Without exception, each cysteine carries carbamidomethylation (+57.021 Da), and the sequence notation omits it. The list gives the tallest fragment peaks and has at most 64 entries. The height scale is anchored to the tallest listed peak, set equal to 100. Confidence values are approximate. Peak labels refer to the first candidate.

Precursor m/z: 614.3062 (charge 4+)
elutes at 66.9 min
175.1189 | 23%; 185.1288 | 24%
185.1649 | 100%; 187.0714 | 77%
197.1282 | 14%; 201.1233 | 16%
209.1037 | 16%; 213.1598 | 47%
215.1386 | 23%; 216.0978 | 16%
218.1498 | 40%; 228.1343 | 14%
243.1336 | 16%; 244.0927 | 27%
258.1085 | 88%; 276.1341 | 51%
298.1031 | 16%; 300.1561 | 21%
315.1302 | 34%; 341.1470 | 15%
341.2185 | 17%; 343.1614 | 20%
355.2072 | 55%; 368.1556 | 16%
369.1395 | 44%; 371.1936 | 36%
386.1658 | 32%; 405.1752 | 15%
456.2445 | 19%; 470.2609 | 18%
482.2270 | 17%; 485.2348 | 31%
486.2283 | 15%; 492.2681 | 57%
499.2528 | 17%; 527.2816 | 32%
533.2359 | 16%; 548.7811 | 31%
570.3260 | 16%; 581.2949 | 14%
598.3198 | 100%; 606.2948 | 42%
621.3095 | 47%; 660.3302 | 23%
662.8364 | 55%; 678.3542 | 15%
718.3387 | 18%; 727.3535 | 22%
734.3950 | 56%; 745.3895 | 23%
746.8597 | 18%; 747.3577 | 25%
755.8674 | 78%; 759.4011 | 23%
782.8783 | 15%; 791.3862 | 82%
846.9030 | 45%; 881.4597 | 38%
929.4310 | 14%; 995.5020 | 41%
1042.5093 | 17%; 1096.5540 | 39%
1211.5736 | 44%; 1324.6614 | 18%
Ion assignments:
218.1498  y2 +AK
355.2072  y3 +H
492.2681  y4 +H
621.3095  y5 +E
734.3950  y6 +L
881.4597  y7 +F
995.5020  y8 +N
1096.5540  y9 +T
548.7811  y9^2+
1211.5736  y10 +D
606.2948  y10^2+
1324.6614  y11 +L
662.8364  y11^2+
727.3535  y12^2+ +E
755.8674  y13^2+ +G
791.3862  y14^2+ +A
213.1598  b2 +IV
341.2185  b3 +Q
456.2445  b4 +D
527.2816  b5 +A
598.3198  b6 +A
745.3895  b7 +F
201.1233  y2-17
746.8597  y13-18^2+
747.3577  y13-17^2+
782.8783  y14-17^2+
846.9030  y15-17^2+
581.2949  b6-17
185.1649  a2
570.3260  a6
187.0714  internal DA
209.1037  internal HA
215.1386  internal EL-28
216.0978  internal TN
228.1343  internal VQ
243.1336  internal EL
244.0927  internal QD
258.1085  internal DAA
276.1341  internal FQ
300.1561  internal GEL
315.1302  internal QDA
343.1614  internal VQD
371.1936  internal AGEL
386.1658  internal QDAA
405.1752  internal DAAF
Candidate: IVQDAAFQAGELDTNFLEHHAK
Conf.: firm, 99%
Mods: none; Formula: C109H164N30O35; Calculated monoisotopic mass: 2453.1975 Da; Precursor mass error: -0.8 ppm; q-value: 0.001; Protein: Biotin carboxylase (mxan5595, Q1A7N2); Organism: Myxococcus xanthus; Residues whose order the peaks leave open: I1-V2, A21-K22

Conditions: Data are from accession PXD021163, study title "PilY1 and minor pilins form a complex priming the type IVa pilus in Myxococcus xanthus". Species sampled: Myxococcus xanthus DK 1622. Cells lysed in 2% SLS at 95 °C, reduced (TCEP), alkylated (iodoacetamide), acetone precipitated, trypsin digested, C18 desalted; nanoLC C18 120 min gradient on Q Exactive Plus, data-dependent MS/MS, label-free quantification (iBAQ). Recorded for this sample: strain: DK1622 derivative. The digestion used trypsin.